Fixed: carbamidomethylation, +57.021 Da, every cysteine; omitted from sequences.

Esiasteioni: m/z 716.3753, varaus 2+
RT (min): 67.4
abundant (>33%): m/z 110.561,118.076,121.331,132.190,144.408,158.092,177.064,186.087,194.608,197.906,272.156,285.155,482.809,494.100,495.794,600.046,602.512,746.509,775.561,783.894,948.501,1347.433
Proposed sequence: NAVQATELTSLER (prob. 0.90)
Calculated mass: 1430.7365 Da | Precursor mass error: -0.3 ppm | Share of listed intensity explained: 25% | Cleavages seen: 3 of 12 | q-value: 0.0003 | Measured neutral mass: 1430.736 Da | Stretches of unproven order: N1-A2, Q4-A5, T6-R13
Peak annotations:
285.155 → b3
186.087 → b2
948.501 → y8
158.092 → a2

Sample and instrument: The origin of the sample is Sparus aurata. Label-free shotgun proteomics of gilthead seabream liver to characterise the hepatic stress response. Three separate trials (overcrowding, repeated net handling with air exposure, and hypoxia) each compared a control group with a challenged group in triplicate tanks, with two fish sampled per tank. Proteolysis was carried out with trypsin. Instrument of acquisition: Q Exactive.